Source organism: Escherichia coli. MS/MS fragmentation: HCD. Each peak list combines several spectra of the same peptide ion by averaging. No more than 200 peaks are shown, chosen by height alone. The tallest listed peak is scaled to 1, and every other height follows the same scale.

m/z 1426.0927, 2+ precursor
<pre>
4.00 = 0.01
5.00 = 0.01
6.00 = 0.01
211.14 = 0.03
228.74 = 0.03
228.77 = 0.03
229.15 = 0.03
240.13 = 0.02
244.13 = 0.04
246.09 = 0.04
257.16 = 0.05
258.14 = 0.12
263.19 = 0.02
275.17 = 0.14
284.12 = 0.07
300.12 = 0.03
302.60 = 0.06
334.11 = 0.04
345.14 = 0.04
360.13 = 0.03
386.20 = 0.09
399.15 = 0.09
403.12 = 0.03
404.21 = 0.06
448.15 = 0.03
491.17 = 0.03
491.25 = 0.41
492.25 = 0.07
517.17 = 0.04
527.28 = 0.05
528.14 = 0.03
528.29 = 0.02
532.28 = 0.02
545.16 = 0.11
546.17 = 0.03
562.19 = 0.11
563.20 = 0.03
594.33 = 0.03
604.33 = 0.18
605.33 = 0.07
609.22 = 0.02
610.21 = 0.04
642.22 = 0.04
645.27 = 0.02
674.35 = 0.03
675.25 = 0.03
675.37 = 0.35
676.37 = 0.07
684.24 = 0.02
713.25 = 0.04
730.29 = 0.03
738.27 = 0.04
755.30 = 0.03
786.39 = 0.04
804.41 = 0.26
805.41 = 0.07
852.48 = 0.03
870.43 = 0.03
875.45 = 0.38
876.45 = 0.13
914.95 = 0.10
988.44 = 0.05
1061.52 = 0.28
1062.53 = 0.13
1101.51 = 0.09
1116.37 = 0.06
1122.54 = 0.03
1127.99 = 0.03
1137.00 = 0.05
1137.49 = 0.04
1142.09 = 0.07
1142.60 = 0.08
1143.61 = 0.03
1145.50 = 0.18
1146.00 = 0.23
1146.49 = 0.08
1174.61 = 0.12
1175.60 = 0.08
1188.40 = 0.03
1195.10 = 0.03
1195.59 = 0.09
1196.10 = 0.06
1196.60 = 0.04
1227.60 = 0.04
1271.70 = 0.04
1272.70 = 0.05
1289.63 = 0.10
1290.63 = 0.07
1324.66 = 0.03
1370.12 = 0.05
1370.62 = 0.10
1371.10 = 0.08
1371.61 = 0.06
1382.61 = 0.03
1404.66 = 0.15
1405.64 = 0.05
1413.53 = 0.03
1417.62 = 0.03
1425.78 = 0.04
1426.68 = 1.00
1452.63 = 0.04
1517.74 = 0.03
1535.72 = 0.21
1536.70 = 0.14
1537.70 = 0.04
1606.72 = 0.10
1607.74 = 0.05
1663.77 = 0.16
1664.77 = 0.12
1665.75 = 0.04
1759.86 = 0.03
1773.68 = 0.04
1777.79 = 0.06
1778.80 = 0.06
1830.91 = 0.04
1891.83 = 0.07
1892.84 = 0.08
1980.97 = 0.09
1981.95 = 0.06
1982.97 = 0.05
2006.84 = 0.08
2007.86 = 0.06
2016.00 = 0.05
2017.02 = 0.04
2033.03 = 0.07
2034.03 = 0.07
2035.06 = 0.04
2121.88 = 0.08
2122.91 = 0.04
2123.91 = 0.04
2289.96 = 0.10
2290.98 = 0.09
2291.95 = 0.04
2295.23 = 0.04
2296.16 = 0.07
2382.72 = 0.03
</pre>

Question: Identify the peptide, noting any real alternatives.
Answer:
1. SDMNNPADDNNGAMDDLWAEALSEQK 99%

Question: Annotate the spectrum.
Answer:
246.09,internal MN
257.16,y_2-H2O
258.14,y_2-NH3
275.17,y_2
284.12,internal PAD
334.11,b_3
345.14,internal SEQ
360.13,internal MNN
386.20,y_3-H2O
399.15,internal PADD
404.21,y_3
448.15,b_4
491.25,y_4
492.25,y_4 M+1
545.16,b_5-NH3
546.17,b_5-NH3 M+1
562.19,b_5
563.20,b_5 M+1
604.33,y_5
605.33,y_5 M+1
642.22,b_6-NH3
675.37,y_6
676.37,y_6 M+1
713.25,b_7-NH3
730.29,b_7
786.39,y_7-H2O
804.41,y_7
805.41,y_7 M+1
875.45,y_8
876.45,y_8 M+1
1061.52,y_9
1062.53,y_9 M+1
1137.00,y_21-NH3²⁺
1137.49,y_21-NH3²⁺ M+1
1145.50,y_21²⁺
1146.00,y_21²⁺ M+1
1146.49,y_21²⁺ M+2
1174.61,y_10
1175.60,y_10 M+1
1188.40,b_11
1289.63,y_11
1290.63,y_11 M+1
1382.61,y_25²⁺
1404.66,y_12
1405.64,y_12 M+1
1417.62,prec-NH3²⁺
1535.72,y_13
1536.70,y_13 M+1
1537.70,y_13 M+2
1606.72,y_14
1607.74,y_14 M+1
1663.77,y_15
1664.77,y_15 M+1
1665.75,y_15 M+2
1773.68,b_17-NH3
1777.79,y_16
1778.80,y_16 M+1
1891.83,y_17
1892.84,y_17 M+1
2006.84,y_18
2007.86,y_18 M+1
2121.88,y_19
2122.91,y_19 M+1
2123.91,y_19 M+2
2289.96,y_21
2290.98,y_21 M+1
2291.95,y_21 M+2